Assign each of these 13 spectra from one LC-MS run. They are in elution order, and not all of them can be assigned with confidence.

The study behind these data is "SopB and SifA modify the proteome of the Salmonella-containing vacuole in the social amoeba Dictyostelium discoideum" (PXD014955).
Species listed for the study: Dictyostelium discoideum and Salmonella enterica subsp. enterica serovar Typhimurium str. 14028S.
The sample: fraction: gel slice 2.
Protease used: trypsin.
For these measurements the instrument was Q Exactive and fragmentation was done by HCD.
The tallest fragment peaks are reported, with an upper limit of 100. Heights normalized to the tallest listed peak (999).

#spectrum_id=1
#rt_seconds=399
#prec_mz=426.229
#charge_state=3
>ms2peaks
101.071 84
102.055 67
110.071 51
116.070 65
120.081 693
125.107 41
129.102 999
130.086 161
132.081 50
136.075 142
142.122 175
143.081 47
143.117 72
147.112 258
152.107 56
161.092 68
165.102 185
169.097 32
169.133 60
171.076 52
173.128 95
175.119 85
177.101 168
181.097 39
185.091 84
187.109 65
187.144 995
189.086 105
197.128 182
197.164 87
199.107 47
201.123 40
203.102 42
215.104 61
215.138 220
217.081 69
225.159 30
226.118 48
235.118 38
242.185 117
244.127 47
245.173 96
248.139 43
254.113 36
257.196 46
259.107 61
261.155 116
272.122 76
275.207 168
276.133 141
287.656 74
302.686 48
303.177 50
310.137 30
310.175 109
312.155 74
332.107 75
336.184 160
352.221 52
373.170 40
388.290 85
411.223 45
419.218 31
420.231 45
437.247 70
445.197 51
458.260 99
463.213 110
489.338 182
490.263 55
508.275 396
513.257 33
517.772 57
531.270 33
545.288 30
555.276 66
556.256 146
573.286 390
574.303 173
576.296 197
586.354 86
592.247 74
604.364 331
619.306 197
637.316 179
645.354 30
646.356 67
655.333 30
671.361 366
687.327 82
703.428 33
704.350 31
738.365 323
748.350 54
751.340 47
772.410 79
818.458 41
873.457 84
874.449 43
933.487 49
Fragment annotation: 175.119 (y1 +R) | 437.247 (y3 +YV) | 574.303 (y4 +H) | 287.656 (y4++) | 671.361 (y5 +P) | 336.184 (y5++) | 772.410 (y6 +T) | 873.457 (y7 +T) | 531.270 (y9++ +ST) | 215.138 (b2 +TI) | 197.128 (b2-H2O) | 187.144 (a2) | 110.071 (imm H) | 136.075 (imm Y)
ID: TISTTTPHYVR isolated at M+1
Estimated probability: 99%
PTMs: none; Calculated monoisotopic mass: 1274.6619 Da; Protein's organism: Dictyostelium discoideum

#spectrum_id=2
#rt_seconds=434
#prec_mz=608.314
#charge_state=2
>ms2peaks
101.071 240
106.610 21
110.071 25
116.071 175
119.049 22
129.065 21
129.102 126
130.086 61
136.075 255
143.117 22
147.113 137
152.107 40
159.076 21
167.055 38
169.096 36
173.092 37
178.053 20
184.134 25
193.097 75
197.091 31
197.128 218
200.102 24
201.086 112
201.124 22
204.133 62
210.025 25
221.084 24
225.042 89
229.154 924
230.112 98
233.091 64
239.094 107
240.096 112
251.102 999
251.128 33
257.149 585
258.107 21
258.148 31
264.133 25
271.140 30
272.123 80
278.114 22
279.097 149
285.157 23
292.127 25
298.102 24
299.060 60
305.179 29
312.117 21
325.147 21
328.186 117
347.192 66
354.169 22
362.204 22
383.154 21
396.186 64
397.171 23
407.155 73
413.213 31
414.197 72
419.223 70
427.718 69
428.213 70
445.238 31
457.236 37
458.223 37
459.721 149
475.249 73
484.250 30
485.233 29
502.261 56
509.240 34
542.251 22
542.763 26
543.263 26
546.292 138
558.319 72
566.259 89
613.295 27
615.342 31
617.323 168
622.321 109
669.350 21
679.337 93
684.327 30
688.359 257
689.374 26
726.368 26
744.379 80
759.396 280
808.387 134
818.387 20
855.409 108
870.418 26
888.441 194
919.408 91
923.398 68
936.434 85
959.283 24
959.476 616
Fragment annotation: 147.113 (y1 +K) | 347.192 (y3 +AE) | 475.249 (y4 +Q) | 546.292 (y5 +A) | 617.323 (y6 +A) | 688.359 (y7 +A) | 759.396 (y8 +A) | 888.441 (y9 +E) | 959.476 (y10 +A) | 257.149 (b2 +LE[+14.0157]) | 328.186 (b3 +A) | 129.102 (y1-H2O) | 130.086 (y1-NH3) | 457.236 (y4-H2O) | 458.223 (y4-NH3) | 542.763 (y11-H2O++) | 543.263 (y11-NH3++) | 229.154 (a2) | 271.140 (int(AAQ)) | 272.123 (int(AEA)) | 285.157 (int(AAAA)) | 101.071 (imm Q)
ID: LE[+14.0157]AEAAAAQAEK
Estimated probability: 90%
PTMs: methylation on E2; Calculated monoisotopic mass: 1214.6143 Da; Protein's organism: Dictyostelium discoideum

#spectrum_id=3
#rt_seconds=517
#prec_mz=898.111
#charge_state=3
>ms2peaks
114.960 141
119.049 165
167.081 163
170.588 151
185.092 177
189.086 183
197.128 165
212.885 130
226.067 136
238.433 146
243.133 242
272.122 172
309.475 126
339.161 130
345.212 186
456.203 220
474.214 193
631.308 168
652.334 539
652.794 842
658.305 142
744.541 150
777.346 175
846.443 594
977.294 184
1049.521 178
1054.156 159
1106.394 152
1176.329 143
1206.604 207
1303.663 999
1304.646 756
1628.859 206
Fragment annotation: 345.212 (y3 +PTK) | 846.443 (y8) | 1206.604 (y12) | 1303.663 (y13 +P) | 652.334 (y13++) | 1049.521 (y21++) | 189.086 (b2 +ST) | 272.122 (b3-H2O) | 474.214 (b5-H2O) | 777.346 (b8-H2O)
ID: STTTTTTTTSTTTTPSATTPTTTTPTK isolated at M+2
Estimated probability: 60%

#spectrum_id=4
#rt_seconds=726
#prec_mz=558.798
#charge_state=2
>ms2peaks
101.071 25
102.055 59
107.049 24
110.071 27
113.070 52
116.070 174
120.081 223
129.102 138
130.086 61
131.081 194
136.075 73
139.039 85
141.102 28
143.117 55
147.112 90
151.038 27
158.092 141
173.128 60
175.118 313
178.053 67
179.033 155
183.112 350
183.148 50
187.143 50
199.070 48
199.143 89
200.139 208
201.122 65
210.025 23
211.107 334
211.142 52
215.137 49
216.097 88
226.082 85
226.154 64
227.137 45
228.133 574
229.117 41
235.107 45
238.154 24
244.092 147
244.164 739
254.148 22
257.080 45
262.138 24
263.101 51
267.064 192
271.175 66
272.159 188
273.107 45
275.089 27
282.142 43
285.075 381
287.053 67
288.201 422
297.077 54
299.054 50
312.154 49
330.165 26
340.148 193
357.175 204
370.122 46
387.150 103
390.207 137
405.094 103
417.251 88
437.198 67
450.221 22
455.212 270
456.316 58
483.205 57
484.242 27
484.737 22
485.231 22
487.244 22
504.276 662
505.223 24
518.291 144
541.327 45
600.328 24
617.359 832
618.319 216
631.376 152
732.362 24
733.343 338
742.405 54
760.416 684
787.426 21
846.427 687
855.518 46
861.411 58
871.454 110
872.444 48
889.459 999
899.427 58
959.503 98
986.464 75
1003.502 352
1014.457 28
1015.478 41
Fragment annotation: 175.118 (y1 +R) | 288.201 (y2 +L) | 504.276 (y4 +SE) | 617.359 (y5 +L) | 760.416 (y6 +E[+14.0157]) | 889.459 (y7 +E) | 1003.502 (y8 +N) | 228.133 (b2 +LN) | 357.175 (b3 +E) | 158.092 (y1-NH3) | 271.175 (y2-NH3) | 487.244 (y4-NH3) | 600.328 (y5-NH3) | 742.405 (y6-H2O) | 871.454 (y7-H2O) | 211.107 (b2-NH3) | 340.148 (b3-NH3) | 483.205 (b4-NH3) | 200.139 (a2) | 173.128 (int(LS-CO)) | 183.112 (int(LS-H2O)) | 201.122 (int(LS)) | 216.097 (int(NE-CO)) | 226.082 (int(NE-H2O)) | 244.092 (int(NE)) | 273.107 (int(EE[+14.0157])) | 312.154 (int(LSE-H2O)) | 330.165 (int(LSE)) | 387.150 (int(NEE[+14.0157])) | 102.055 (imm E)
ID: LNEE[+14.0157]LSELR
Estimated probability: 90%
PTMs: methylation on E4; Calculated monoisotopic mass: 1115.5823 Da; Protein's organism: Dictyostelium discoideum

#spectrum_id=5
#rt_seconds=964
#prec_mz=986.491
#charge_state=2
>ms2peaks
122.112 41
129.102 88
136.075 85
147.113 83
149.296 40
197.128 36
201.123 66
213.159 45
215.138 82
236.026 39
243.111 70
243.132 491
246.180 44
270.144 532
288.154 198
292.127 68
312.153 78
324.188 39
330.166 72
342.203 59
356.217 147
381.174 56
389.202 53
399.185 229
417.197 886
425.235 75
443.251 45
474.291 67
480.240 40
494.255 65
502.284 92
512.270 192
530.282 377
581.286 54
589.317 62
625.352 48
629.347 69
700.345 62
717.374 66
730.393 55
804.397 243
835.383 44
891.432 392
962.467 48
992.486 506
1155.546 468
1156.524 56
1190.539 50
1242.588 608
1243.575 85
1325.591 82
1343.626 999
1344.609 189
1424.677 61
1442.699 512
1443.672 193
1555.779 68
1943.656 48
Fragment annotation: 147.113 (y1 +K) | 246.180 (y2 +V) | 474.291 (y4 +S[+27.9949]L) | 589.317 (y5 +D) | 717.374 (y6 +Q) | 804.397 (y7 +S) | 891.432 (y8 +S) | 992.486 (y9 +T) | 1155.546 (y10 +Y) | 1242.588 (y11 +S) | 1343.626 (y12 +T) | 1442.699 (y13 +V) | 1555.779 (y14 +I) | 288.154 (b3 +SSI) | 417.197 (b4 +E) | 530.282 (b5 +I) | 629.347 (b6 +V) | 730.393 (b7 +T) | 129.102 (y1-H2O) | 700.345 (y6-NH3) | 1424.677 (y13-H2O) | 270.144 (b3-H2O) | 399.185 (b4-H2O) | 512.270 (b5-H2O) | 962.467 (b9-H2O) | 389.202 (a4) | 502.284 (a5) | 201.123 (int(SI)) | 213.159 (int(IV)) | 215.138 (int(IE-CO)) | 243.132 (int(IE)) | 312.153 (int(SIE-H2O)) | 324.188 (int(EIV-H2O)) | 330.166 (int(SIE)) | 342.203 (int(EIV)) | 356.217 (int(IEI)) | 443.251 (int(SIEI)) | 136.075 (imm Y)
ID: SSIEIVTSYTSSQDS[+27.9949]LVK
Estimated probability: 85%
PTMs: formylation on S15; Calculated monoisotopic mass: 1970.9684 Da; Protein's organism: Dictyostelium discoideum

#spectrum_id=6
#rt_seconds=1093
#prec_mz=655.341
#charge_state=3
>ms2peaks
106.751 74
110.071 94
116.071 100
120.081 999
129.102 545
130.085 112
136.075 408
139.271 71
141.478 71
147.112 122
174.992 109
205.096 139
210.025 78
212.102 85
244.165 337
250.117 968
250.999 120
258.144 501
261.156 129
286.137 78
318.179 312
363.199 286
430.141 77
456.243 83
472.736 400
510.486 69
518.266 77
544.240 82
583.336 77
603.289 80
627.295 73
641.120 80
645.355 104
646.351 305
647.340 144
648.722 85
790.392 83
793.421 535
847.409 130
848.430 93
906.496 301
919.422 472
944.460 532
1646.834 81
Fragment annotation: 147.112 (y1 +K) | 261.156 (y2 +N) | 318.179 (y3 +G) | 647.340 (y6 +SLE) | 790.392 (y7 +E[+14.0157]) | 847.409 (y8 +G) | 944.460 (y9 +P) | 472.736 (y9++) | 646.351 (b6) | 793.421 (b7 +F) | 906.496 (b8 +L) | 1646.834 (b15) | 129.102 (y1-H2O) | 130.085 (y1-NH3) | 212.102 (int(NP)) | 627.295 (int(PGE[+14.0157]SLE)) | 120.081 (imm F)
ID: KGELAFFLNPGE[+14.0157]SLEGNK
Estimated probability: 85%
PTMs: methylation on E12; Calculated monoisotopic mass: 1963.0051 Da; Protein's organism: Dictyostelium discoideum

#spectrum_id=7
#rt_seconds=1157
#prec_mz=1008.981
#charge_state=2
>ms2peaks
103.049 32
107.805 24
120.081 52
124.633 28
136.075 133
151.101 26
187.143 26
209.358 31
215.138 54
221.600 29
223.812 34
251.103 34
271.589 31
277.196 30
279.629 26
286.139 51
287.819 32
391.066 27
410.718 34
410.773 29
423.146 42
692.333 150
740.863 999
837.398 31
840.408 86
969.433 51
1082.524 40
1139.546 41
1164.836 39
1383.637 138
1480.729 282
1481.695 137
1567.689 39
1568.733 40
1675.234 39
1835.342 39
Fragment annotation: 840.408 (y7) | 969.433 (y8 +E) | 1082.524 (y9 +L) | 1139.546 (y10 +G) | 692.333 (y12++ +PF) | 1480.729 (y13 +P) | 740.863 (y13++) | 286.139 (b3 +GDI) | 187.143 (int(IT-CO)) | 215.138 (int(IT)) | 251.103 (int(YS)) | 120.081 (imm F) | 136.075 (imm Y)
ID: GDIYSPPFGLEC[+57.0215]AGYITR isolated at M+1
Estimated probability: 90%
PTMs: carbamidomethylation on C12; Calculated monoisotopic mass: 2014.9459 Da

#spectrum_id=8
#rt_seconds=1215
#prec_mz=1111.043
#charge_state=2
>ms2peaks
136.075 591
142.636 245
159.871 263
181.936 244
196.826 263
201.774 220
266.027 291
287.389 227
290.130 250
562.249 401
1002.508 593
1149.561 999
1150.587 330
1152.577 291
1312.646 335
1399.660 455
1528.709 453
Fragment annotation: 1002.508 (y9) | 1312.646 (y11 +YF) | 1399.660 (y12 +S) | 1528.709 (y13 +E) | 562.249 (b5-NH3) | 136.075 (imm Y)
ID: TSYNLLESYFGNENTQLVK isolated at M+1
Estimated probability: 55%

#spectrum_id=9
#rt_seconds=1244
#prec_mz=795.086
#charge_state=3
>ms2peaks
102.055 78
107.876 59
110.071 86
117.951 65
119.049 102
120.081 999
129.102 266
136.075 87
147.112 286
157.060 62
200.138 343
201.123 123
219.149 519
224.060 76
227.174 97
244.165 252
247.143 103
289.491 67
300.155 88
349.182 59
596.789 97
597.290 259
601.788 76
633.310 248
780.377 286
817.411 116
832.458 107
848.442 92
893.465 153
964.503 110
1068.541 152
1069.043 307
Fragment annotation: 147.112 (y1 +K) | 244.165 (y2 +P) | 633.310 (y6) | 780.377 (y7 +F) | 893.465 (y8 +L) | 964.503 (y9 +A) | 1068.541 (y19++) | 247.143 (b2 +FV) | 817.411 (b7) | 596.789 (b10++ +PYD) | 129.102 (y1-H2O) | 219.149 (a2) | 201.123 (int(VT)) | 227.174 (int(LL)) | 120.081 (imm F) | 136.075 (imm Y) | 597.290 (b10++ isotope) | 1069.043 (y19++ isotope)
ID: FVTAQNRPYDLLALFTSSNPK isolated at M+1
Estimated probability: 85%
PTMs: none; Calculated monoisotopic mass: 2381.2379 Da; Protein's organism: Dictyostelium discoideum

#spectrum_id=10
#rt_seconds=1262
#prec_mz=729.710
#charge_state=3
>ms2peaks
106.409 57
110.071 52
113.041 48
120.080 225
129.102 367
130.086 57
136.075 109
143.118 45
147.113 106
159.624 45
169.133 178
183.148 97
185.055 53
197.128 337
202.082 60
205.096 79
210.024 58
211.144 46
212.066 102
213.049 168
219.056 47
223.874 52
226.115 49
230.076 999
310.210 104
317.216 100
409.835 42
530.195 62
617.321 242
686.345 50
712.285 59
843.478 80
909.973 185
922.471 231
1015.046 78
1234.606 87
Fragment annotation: 147.113 (y1 +K) | 317.216 (y3 +GI) | 617.321 (y6 +GQD) | 843.478 (y8 +IL) | 1234.606 (y11 +DFE) | 686.345 (y12++ +H) | 922.471 (y16++) | 230.076 (b2 +DN) | 129.102 (y1-H2O) | 130.086 (y1-NH3) | 212.066 (b2-H2O) | 213.049 (b2-NH3) | 202.082 (a2) | 169.133 (int(PV-CO)) | 183.148 (int(IP-CO)) | 197.128 (int(PV)) | 211.144 (int(IP)) | 310.210 (int(IPV)) | 110.071 (imm H) | 120.080 (imm F) | 136.075 (imm Y)
ID: DNIPVIYHDFEILGQDGIK isolated at M+1
Estimated probability: 90%
PTMs: none; Calculated monoisotopic mass: 2185.1055 Da; Protein's organism: Dictyostelium discoideum

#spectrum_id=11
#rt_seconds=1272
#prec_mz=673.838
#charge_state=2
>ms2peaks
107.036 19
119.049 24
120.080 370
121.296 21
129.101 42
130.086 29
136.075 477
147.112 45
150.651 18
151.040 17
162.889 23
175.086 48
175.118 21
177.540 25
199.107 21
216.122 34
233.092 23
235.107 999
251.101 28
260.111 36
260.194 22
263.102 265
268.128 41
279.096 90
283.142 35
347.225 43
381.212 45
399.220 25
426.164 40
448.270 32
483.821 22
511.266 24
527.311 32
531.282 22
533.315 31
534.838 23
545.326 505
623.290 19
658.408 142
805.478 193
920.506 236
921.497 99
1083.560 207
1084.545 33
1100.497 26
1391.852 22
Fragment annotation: 147.112 (y1 +K) | 260.194 (y2 +I) | 347.225 (y3 +S) | 448.270 (y4 +T) | 545.326 (y5 +P) | 658.408 (y6 +L) | 805.478 (y7 +F) | 920.506 (y8 +D) | 1083.560 (y9 +Y) | 263.102 (b2 +DF) | 426.164 (b3 +Y) | 129.101 (y1-H2O) | 130.086 (y1-NH3) | 527.311 (y5-H2O) | 235.107 (a2) | 199.107 (int(PT)) | 251.101 (int(YD-CO)) | 279.096 (int(YD)) | 399.220 (int(LPTS)) | 120.080 (imm F) | 136.075 (imm Y)
ID: DFYDFLPTSIK isolated at M+1
Estimated probability: 99%
PTMs: none; Calculated monoisotopic mass: 1344.6602 Da; Protein's organism: Dictyostelium discoideum

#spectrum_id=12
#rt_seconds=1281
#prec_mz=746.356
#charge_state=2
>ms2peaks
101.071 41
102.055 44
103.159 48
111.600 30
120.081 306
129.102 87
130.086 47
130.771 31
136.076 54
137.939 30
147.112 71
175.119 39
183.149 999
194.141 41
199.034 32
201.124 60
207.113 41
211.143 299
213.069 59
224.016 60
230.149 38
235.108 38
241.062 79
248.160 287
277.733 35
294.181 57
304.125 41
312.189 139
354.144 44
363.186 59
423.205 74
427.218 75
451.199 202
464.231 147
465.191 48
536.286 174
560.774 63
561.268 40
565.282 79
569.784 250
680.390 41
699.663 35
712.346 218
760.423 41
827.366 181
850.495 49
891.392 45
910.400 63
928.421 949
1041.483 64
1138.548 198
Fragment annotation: 147.112 (y1 +K) | 248.160 (y2 +T) | 363.186 (y3 +D) | 464.231 (y4 +T) | 565.282 (y5 +T) | 712.346 (y6 +F) | 827.366 (y7 +D) | 928.421 (y8 +T) | 1138.548 (y10 +PI) | 569.784 (y10++) | 241.062 (b2 +C[+39.9949]P) | 354.144 (b3 +L) | 451.199 (b4 +P) | 129.102 (y1-H2O) | 130.086 (y1-NH3) | 230.149 (y2-H2O) | 910.400 (y8-H2O) | 560.774 (y10-H2O++) | 561.268 (y10-NH3++) | 213.069 (a2) | 423.205 (a4) | 183.149 (int(PL-CO)) | 211.143 (int(PL)) | 294.181 (int(PIT-H2O)) | 312.189 (int(PIT)) | 427.218 (int(PITD)) | 120.081 (imm F)
ID: C[+39.9949]PLPITDFTTDTK
Estimated probability: 75%

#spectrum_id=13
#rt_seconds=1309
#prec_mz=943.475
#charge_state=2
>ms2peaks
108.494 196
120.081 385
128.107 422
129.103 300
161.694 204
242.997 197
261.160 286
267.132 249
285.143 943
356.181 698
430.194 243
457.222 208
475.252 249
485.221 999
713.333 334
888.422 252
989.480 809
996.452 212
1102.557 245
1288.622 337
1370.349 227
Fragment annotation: 475.252 (y4) | 888.422 (y8) | 989.480 (y9 +T) | 1102.557 (y10 +L) | 1288.622 (y12 +DA) | 285.143 (b2 +[+42.0106]-LE) | 356.181 (b3 +A) | 485.221 (b4 +E) | 713.333 (b6 +ID) | 129.103 (y1-H2O) | 267.132 (b2-H2O) | 128.107 (a1)
ID: [+42.0106]-LEAEIDALTAQVDAEQK
Estimated probability: 90%
PTMs: acetylation on the N-terminus; Calculated monoisotopic mass: 1884.9317 Da; Protein's organism: Dictyostelium discoideum